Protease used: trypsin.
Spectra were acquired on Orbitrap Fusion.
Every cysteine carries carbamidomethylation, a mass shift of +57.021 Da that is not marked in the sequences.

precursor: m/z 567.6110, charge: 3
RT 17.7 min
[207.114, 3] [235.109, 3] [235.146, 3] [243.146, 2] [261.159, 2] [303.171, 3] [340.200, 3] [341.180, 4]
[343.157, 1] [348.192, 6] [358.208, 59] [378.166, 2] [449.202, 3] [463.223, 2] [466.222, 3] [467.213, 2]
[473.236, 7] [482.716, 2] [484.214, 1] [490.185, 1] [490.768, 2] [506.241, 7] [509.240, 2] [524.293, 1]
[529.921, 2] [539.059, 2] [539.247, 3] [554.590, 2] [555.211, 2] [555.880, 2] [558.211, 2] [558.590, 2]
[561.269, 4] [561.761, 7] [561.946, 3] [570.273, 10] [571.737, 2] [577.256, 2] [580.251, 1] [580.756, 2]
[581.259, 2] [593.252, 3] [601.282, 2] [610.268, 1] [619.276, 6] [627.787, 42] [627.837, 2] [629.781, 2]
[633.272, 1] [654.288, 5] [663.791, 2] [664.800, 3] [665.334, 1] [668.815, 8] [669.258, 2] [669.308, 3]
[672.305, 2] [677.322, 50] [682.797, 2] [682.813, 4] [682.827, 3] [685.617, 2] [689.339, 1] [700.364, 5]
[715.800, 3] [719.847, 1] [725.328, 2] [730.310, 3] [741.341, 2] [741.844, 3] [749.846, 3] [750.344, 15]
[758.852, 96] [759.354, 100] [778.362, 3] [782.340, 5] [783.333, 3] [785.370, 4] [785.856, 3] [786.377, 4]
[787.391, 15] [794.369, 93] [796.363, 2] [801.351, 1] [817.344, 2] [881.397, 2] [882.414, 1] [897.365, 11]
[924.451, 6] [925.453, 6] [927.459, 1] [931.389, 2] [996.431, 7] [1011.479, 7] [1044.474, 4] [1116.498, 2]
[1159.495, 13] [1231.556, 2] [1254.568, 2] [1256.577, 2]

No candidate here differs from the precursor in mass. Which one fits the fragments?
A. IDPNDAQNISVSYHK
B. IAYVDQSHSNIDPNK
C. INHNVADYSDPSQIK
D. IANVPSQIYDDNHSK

(B)

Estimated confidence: 99%
Interpreted peaks: 207.114 internal-AY-CO | 235.109 internal-AY | 243.146 y2-H2O | 261.159 y2 | 340.200 y3-H2O | 341.180 y3-NH3 | 343.157 internal-VDQ | 348.192 b3 | 358.208 y3 | 378.166 internal-YVD | 449.202 b8-NH3²⁺ | 473.236 y4 | 506.241 y9²⁺ | 561.269 y10-H2O²⁺ | 561.761 y10-NH3²⁺ | 570.273 y10²⁺ | 619.276 y11-NH3²⁺ | 627.787 y11²⁺ | 663.791 b12-NH3²⁺ | 668.815 y12-NH3²⁺ | 672.305 b12²⁺ | 677.322 y12²⁺ | 700.364 y6 | 749.846 y13-H2O²⁺ | 750.344 y13-NH3²⁺ | 758.852 y13²⁺ | 759.354 y13²⁺ iso1 | 785.370 y14-H2O²⁺ | 785.856 y14-NH3²⁺ | 787.391 y7 | 794.369 y14²⁺ | 924.451 y8 | 925.453 y8 iso1 | 1011.479 y9 | 1254.568 y11